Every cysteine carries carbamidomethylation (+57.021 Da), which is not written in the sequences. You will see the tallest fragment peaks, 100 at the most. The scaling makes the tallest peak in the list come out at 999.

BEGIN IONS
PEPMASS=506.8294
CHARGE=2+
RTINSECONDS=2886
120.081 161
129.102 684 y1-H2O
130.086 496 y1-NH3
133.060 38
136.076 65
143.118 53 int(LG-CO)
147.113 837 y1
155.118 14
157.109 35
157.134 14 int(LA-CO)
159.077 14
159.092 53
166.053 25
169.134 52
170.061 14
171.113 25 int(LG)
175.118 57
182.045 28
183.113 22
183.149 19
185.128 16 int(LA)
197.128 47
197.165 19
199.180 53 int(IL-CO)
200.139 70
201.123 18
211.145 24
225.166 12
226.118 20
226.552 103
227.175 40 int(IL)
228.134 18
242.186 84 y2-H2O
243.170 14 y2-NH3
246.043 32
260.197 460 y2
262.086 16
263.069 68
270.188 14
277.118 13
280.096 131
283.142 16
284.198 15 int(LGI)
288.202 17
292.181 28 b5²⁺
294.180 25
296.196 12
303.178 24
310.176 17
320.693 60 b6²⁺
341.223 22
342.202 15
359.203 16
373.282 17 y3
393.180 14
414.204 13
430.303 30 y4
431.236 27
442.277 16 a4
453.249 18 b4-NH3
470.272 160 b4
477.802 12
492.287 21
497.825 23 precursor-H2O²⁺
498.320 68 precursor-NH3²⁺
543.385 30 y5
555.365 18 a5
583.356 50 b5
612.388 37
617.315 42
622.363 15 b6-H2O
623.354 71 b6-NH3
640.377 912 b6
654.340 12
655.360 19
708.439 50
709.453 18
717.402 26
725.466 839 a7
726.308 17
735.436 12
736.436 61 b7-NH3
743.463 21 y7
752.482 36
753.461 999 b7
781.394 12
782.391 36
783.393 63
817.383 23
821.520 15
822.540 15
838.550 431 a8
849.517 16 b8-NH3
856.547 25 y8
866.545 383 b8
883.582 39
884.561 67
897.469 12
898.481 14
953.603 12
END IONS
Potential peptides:
  RLAELGILK	secure, 99%
PTMs: none
Formula: C46H85N13O12
Calculated mass: 1011.6441 Da
Precursor error: +0.2 ppm
Share of listed intensity explained: 78%
Taxon: Fervidobacterium pennivorans
Order not fixed by the main ion series: A3-E4

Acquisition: The sample is from Fervidobacterium pennivorans DSM 9078. The sample: strain: DSM 9078; genome: CP003260. The sample was digested using trypsin. Acquisition instrument: Orbitrap Exploris 480.